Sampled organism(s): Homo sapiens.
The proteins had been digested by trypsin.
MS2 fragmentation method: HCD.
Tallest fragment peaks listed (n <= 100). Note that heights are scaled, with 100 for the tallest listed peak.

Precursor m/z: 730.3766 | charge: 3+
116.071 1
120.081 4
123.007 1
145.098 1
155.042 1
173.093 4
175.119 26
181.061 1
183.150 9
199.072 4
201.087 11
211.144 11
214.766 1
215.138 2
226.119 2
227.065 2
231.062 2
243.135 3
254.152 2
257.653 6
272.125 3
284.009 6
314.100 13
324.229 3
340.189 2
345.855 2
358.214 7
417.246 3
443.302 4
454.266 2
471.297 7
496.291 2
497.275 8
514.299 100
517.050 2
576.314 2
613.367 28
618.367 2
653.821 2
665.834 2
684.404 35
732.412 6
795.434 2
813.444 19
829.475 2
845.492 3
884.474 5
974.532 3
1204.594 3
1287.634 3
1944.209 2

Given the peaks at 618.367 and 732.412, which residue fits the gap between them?
With a residue mass of 114.043, asparagine (N) matches the gap of 114.045.

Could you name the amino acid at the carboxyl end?
Arginine, i.e. R.

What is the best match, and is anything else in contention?
FPLIFNLEDDTAEAVPLER
Posterior probability: 0.99
Also possible: none

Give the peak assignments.
y4 (514.299), y6 (684.404), y5 (613.367), y1 (175.119), y7 (813.444), int(AE) (201.087), int(PL) (211.144), int(PL-CO) (183.150), y4-NH3 (497.275), b3 (358.214), b4 (471.297), b6 (732.412), y4²⁺ (257.653), immonium F (120.081), int(TA) (173.093), a4 (443.302), int(AEA) (272.125), y3 (417.246), b10 (1204.594), int(LE) (243.135), b11-H2O (1287.634), int(PLI) (324.229), b8 (974.532), b7 (845.492), int(LE-CO) (215.138), y7-H2O (795.434), b5 (618.367), int(DD) (231.062), int(PLE) (340.189), y4-H2O (496.291), int(TA-CO) (145.098)

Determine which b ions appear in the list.
b3, b4, b5, b6, b7, b8 and b10.

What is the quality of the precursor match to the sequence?
Theoretical m/z 730.3757; mass error +1.3 ppm.

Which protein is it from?
Arylsulfatase G (ARSG, Q96EG1), residues 452 to 470.

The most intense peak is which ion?
m/z 514.299 is y4: the last 4 residues (PLER), charge 1+.